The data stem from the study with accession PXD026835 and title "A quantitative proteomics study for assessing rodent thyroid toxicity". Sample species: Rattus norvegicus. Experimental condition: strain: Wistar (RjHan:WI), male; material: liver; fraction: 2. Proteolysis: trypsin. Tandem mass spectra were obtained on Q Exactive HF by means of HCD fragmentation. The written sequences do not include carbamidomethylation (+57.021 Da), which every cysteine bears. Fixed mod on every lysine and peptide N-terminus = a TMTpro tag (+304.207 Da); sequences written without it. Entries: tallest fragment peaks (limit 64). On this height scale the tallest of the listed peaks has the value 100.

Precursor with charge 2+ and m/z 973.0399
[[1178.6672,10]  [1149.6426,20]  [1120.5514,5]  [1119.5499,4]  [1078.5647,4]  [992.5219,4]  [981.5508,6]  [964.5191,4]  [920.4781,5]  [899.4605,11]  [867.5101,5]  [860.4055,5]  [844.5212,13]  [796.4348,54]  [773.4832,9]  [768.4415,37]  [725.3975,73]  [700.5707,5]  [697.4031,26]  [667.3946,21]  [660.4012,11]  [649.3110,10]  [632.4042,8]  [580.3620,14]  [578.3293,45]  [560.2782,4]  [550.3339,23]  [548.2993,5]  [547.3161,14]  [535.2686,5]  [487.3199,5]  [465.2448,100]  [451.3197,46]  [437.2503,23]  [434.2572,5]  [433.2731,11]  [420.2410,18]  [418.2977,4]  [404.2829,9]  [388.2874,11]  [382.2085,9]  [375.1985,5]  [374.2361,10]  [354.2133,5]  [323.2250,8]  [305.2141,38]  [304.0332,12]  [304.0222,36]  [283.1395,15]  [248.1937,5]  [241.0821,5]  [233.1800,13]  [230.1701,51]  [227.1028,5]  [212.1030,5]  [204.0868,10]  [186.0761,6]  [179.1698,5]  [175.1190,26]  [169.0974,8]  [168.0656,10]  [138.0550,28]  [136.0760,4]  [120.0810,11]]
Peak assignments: F immonium = 120.0810, int(AP) = 169.0974, int(PAN) = 283.1395, intact tag = 305.2141, int(PANV) = 382.2085, a1 = 437.2503, y1 = 451.3197, b1 = 465.2448, a2 = 550.3339, b2 = 578.3293, y2 = 580.3620, y3 = 667.3946, a3 = 697.4031, b3 = 725.3975, y4 = 768.4415, b4 = 796.4348, y5 = 867.5101, b6 = 964.5191, y6 = 981.5508, b7 = 1078.5647, y8 = 1149.6426
Candidate sequences:
- CIFAPANVTSEK (high)
Calculated mass: 1944.0636 Da
From protein: 3-hydroxyacyl-CoA dehydrogenase type-2 (Hsd17b10, O70351)
Location: 58-69
Protein's organism: Rattus norvegicus
Measured neutral mass: 1944.065 Da
Specificity: one end was not made by the enzyme
Stretches of unproven order: P5-A6